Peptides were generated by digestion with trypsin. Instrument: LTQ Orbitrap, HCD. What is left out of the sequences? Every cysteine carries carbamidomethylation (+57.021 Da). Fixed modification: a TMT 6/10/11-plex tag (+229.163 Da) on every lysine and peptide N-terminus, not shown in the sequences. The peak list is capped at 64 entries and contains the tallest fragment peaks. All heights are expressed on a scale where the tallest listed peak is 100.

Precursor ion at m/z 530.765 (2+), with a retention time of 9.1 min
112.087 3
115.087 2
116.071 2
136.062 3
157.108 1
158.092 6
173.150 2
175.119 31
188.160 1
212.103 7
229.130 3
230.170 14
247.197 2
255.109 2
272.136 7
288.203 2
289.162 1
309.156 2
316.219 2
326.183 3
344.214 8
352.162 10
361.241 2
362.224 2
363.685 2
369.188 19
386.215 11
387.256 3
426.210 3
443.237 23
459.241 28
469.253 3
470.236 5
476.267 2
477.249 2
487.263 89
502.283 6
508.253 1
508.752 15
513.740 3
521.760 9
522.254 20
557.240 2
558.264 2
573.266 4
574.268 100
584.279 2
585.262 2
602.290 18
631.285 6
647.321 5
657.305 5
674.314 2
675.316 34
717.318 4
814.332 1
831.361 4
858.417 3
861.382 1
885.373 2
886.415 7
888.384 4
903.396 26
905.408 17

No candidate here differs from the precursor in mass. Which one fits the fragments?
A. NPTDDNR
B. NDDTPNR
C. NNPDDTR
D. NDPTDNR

Final answer: B, NDDTPNR. Totals of matched b and y ions: 5 for A, 11 for B, 4 for C and 7 for D.

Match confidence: confident
Identified fragments: 175.119 [y(1)+] | 289.162 [y(2)+] | 386.215 [y(3)+] | 487.263 [y(4)+] | 602.290 [y(5)+] | 717.318 [y(6)+] | 344.214 [b(1)+] | 459.241 [b(2)+] | 574.268 [b(3)+] | 675.316 [b(4)+] | 886.415 [b(6)+] | 157.108 [y(1)-H2O+] | 158.092 [y(1)-NH3+] | 272.136 [y(2)-NH3+] | 369.188 [y(3)-NH3+] | 469.253 [y(4)-H2O+] | 470.236 [y(4)-NH3+] | 584.279 [y(5)-H2O+] | 585.262 [y(5)-NH3+] | 557.240 [b(3)-NH3+] | 657.305 [b(4)-H2O+] | 316.219 [a(1)+] | 647.321 [a(4)+] | 858.417 [a(6)+] | 521.760 [parent-H2O++] | 522.254 [parent-NH3++] | 212.103 [int PN] | 112.087 [immonium R-NH3] | 230.170 [cleaved tag]